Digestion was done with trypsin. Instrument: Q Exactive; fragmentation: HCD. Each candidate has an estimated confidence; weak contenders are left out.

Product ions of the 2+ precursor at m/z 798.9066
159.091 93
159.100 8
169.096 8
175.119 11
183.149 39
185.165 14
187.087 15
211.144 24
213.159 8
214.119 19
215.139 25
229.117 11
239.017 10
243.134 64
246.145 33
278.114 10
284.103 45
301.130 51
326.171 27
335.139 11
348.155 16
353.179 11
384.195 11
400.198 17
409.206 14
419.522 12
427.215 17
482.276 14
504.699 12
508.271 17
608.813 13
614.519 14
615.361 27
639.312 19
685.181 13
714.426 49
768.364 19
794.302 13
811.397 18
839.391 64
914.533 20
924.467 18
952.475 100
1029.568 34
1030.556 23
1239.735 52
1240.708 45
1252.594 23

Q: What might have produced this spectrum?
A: KAEYFEAIWNVIN
ID confidence: 99%
Could also be: -

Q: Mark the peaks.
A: 246.145 [y2], 639.312 [b5], 839.391 [b7], 952.475 [b8], 1252.594 [b10], 229.117 [y2-NH3], 811.397 [a7], 348.155 [internal FEA], 400.198 [internal WNV], 159.091 [W immonium]

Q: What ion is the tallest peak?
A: mz=952.475; ion=b8; description=the first 8 residues (KAEYFEAI), charge 1+